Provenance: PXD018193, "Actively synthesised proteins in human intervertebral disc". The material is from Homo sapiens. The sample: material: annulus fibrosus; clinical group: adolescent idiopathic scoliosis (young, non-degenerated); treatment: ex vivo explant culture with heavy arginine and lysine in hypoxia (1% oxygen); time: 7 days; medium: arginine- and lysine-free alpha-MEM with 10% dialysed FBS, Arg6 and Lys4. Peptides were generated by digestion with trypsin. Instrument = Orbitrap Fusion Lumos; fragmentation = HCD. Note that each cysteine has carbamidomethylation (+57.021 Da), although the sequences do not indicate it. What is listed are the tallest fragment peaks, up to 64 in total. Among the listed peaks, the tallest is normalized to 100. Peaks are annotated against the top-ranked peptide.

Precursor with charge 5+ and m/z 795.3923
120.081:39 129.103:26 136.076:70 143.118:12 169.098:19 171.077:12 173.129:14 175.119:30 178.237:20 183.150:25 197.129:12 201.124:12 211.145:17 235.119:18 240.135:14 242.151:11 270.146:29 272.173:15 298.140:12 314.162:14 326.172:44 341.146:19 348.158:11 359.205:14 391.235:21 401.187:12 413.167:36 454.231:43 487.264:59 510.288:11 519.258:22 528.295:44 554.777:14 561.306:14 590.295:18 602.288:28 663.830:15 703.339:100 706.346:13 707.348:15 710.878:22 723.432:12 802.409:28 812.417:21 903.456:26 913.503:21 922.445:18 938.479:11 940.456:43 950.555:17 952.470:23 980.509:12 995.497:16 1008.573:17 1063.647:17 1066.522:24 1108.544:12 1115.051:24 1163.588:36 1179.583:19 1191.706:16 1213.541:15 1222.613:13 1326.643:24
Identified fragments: y6+ 703.34, Y immonium 136.08, y4+ 487.26, b5+ 528.30, internal PLD 326.17, b9+ 940.46, F immonium 120.08, internal PAED 413.17, y1+ 175.12, y7+ 802.41, y5+ 602.29, y8+ 903.46, internal PL-CO 183.15, b13+ 1326.64, y9+ 1066.52, y20++ 1115.05, y17++ 952.47, b10++ 519.26, internal PPPV 391.24, b12+ 1179.58, internal PA 169.10, b9-H2O+ 922.45, b2+ 235.12, b12++ 590.30, internal PL 211.15, y2+ 272.17, b14++ 707.35, b13++ 663.83, b3-H2O+ 314.16, b11++ 554.78, internal TV-CO 173.13, y3+ 359.21, internal PAA 240.14, y11+ 1222.61, b11+ 1108.54, internal PAE 298.14, internal TV 201.12, internal PV 197.13, internal SM[+15.9949]L 348.16, b5-H2O+ 510.29
Possible sequences: {"HPPPVPAEDPAAFSM[+15.9949]LAPLDPLGHNYGVYTVTDQSPR": "99%"}
Elemental formula: C179H266N46O55S | Calculated monoisotopic mass: 3971.9152 Da | Error: +2.5 ppm | Matched intensity: 70% | Bonds covered: 20 of 36 | Protein match: Cartilage intermediate layer protein 2 (CILP2, Q8IUL8) | Position in protein: 1034-1070